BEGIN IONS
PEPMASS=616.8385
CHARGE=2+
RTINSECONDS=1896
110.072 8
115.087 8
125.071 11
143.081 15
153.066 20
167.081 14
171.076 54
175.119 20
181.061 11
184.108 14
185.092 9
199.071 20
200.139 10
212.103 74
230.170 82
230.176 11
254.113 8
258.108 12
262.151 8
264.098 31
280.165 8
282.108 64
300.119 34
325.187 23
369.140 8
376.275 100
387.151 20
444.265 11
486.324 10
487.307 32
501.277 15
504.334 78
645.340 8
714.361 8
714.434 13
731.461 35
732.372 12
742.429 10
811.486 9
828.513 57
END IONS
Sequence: [Acetyl]-SSTSPNLQK[TMT6plex]
Match confidence: confident
Modifications: acetylation on the N-terminus and a TMT 6/10/11-plex tag on K9 | Elemental formula: C49[13C]4H90N13[15N]O19 | Calculated mass: 1231.6611 Da | Precursor error: +1.1 ppm | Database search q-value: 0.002 | Protein: Vacuolar protein sorting-associated protein 4B (VPS4B, O75351) | Organism: Homo sapiens | Measured neutral mass: 1231.662 Da
Annotation: [(199.071, "b2-H2O"), (230.170, "intact tag"), (300.119, "b3-H2O"), (325.187, "internal PNL"), (376.275, "y1"), (387.151, "b4-H2O"), (486.324, "y2-H2O"), (487.307, "y2-NH3"), (504.334, "y2"), (714.434, "y4-NH3"), (731.461, "y4"), (811.486, "y5-NH3"), (828.513, "y5")]

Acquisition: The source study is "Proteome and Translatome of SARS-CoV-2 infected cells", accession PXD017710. Taxon: Homo sapiens. Recorded for this sample: run type: fraction series; material: cells; fraction: 2. Digestion protease: trypsin. Instrument = Q Exactive HF; fragmentation = HCD.